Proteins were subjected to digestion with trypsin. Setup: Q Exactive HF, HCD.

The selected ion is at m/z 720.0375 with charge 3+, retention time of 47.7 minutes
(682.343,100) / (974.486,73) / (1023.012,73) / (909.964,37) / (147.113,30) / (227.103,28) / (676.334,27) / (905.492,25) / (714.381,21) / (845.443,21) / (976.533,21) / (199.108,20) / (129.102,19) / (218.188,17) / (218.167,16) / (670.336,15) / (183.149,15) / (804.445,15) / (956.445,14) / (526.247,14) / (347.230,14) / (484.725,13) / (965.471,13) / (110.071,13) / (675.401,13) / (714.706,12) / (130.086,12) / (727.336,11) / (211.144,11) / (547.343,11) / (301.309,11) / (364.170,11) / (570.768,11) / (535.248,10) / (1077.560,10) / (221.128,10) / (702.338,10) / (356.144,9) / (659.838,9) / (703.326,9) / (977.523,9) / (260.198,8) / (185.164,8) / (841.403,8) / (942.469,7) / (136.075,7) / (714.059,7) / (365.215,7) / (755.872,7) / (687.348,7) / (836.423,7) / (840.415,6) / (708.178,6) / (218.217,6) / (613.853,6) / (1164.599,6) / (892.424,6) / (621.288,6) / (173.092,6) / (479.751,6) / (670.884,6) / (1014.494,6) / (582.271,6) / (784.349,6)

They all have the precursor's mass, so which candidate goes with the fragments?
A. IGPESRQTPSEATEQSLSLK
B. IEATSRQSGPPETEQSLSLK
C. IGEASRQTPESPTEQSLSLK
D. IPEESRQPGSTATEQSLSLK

Answer D: IPEESRQPGSTATEQSLSLK.

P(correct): 0.99
Ion assignments: 129.10 = y1-H2O | 130.09 = y1-NH3 | 147.11 = y1 | 173.09 = TA internal | 183.15 = a2 | 199.11 = PE-CO internal | 211.14 = b2 | 227.10 = PE internal | 260.20 = y2 | 347.23 = y3 | 356.14 = PEE internal | 547.34 = y5 | 659.84 = y13(2+) | 675.40 = y6 | 682.34 = y19(3+) | 727.34 = PEESRQ internal | 804.45 = y7 | 840.42 = b7 | 845.44 = y16(2+) | 905.49 = y8 | 909.96 = y17(2+) | 965.47 = y18-H2O(2+) | 974.49 = y18(2+) | 976.53 = y9 | 1014.49 = y19-NH3(2+) | 1023.01 = y19(2+) | 1164.60 = y11